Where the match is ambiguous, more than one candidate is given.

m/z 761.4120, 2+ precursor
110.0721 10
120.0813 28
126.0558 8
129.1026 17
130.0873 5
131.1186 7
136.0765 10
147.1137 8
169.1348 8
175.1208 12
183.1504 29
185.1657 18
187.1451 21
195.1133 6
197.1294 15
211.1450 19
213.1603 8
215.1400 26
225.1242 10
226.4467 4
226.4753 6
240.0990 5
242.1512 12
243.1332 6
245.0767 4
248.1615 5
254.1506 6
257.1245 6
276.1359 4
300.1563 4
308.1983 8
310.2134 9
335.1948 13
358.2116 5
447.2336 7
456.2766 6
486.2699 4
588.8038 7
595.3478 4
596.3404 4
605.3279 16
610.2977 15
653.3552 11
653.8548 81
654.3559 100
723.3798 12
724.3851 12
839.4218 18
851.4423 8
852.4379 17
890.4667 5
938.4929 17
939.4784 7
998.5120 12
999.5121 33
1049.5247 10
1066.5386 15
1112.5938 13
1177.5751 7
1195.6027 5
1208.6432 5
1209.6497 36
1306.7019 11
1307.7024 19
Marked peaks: 654.3559 (y11++) | 120.0813 (imm. F) | 215.1400 (b2+) | 187.1451 (a2+) | 1307.7024 (y11+) | 839.4218 (y7+) | 129.1026 (y1-H2O+) | 938.4929 (y8+) | 1066.5386 (y9+) | 197.1294 (b2-H2O+) | 335.1948 (y3+) | 724.3851 (y6+) | 1049.5247 (y9-NH3+) | 310.2134 (b3-H2O+) | 147.1137 (y1+) | 588.8038 (y10-H2O++) | 1177.5751 (y10-NH3+) | 456.2766 (b4+) | 248.1615 (y2+) | 130.0873 (y1-NH3+) | 595.3478 (y5+)
Sequences that fit:
#1 LTLQQVDEFLSTK, 0.99
Modified residues: none
Elemental formula: C68H112N16O23
Theoretical neutral mass: 1520.8086 Da
Intensity explained: 41%
Bonds covered: 9 of 12
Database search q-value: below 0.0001
Measured neutral mass: 1520.809 Da
Residues the ladder does not order: L1-T2, L3-Q4, F9-L10

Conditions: The peptides result from digestion with trypsin. The fragments were produced by HCD.